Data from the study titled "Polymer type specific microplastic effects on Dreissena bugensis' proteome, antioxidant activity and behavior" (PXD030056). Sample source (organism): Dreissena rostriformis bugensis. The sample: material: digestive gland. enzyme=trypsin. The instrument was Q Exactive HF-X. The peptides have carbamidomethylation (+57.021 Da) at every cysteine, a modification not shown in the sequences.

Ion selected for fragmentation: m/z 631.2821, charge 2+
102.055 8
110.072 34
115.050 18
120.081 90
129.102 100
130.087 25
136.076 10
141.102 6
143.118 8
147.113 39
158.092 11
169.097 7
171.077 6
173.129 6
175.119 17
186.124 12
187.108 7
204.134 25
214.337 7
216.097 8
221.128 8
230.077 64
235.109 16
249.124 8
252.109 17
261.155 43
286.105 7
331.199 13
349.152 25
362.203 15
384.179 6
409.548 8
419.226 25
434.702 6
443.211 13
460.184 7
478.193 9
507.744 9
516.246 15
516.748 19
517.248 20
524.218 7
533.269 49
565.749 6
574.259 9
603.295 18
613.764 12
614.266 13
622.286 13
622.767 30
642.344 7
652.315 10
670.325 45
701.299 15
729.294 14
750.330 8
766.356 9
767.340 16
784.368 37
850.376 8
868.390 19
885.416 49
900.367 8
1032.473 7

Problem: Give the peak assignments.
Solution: 147.113 [y1], 204.134 [y2], 261.155 [y3], 362.203 [y4], 419.226 [y5], 533.269 [y6], 670.325 [y7], 784.368 [y8], 885.416 [y9], 443.211 [y9(2+)], 516.748 [y10(2+)], 574.259 [y11(2+)], 115.050 [b2], 230.077 [b3], 478.193 [b5], 729.294 [b7], 900.367 [b9], 129.102 [y1-H2O], 130.087 [y1-NH3], 186.124 [y2-H2O], 187.108 [y2-NH3], 516.246 [y6-NH3], 652.315 [y7-H2O], 766.356 [y8-H2O], 767.340 [y8-NH3], 384.179 [y8-NH3(2+)], 868.390 [y9-NH3], 434.702 [y9-NH3(2+)], 507.744 [y10-H2O(2+)], 565.749 [y11-NH3(2+)], 460.184 [b5-H2O], 701.299 [a7], 622.767 [precursor-NH3(2+)], 216.097 [int. TN], 221.128 [int. FT-CO], 249.124 [int. FT], 252.109 [int. NH], 110.072 [H immonium], 120.081 [F immonium], 517.248 [y10(2+) iso1]

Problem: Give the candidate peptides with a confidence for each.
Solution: GGDFTNHNGTGGK (confidence 99%)

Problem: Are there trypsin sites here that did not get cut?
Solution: Zero.

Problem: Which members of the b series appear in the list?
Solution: b2, b3, b5, b7 and b9.

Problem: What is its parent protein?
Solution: Peptidyl-prolyl cis-trans isomerase (DPMN_035039, A0A9D4M9T1, Dreissena polymorpha), residues 64 to 76; it is shared, with other genes numbering 2.